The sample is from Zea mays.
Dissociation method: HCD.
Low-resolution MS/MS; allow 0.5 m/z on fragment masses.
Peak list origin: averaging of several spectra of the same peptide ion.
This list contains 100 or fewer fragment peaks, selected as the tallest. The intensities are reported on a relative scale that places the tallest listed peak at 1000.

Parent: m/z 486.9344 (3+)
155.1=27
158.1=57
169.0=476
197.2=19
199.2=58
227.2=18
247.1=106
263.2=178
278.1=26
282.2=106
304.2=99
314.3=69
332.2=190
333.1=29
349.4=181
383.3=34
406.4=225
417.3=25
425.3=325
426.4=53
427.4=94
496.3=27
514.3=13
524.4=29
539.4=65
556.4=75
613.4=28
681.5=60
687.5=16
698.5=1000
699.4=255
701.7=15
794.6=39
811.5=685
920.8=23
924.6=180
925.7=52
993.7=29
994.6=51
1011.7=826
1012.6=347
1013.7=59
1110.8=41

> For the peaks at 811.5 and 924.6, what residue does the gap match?
The spacing of 113.1 matches leucine or isoleucine (L/I), whose residue mass is 113.1.

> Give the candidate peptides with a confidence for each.
GQYVSLLC[+57.0215]LLHR
Estimated probability: 99%

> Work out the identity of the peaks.
425.3 y3 | 698.5 y5 | 811.5 y6 | 406.4 y6++ | 924.6 y7 | 1011.7 y8 | 1110.8 y9 | 349.4 b3 | 681.5 y5-NH3 | 794.6 y6-NH3 | 993.7 y8-H2O | 994.6 y8-NH3 | 332.2 b3-NH3 | 426.4 y3 iso1 | 699.4 y5 iso1 | 925.7 y7 iso1 | 1012.6 y8 iso1

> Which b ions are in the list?
b3.

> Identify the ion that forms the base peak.
What appears at m/z 698.5 is y5, namely the last 5 residues (CLLHR), charge 1+.

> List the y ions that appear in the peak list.
y3, y5, y6, y7, y8 and y9.

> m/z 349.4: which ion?
mz=349.4; ion=b3; description=the first 3 residues (GQY), charge 1+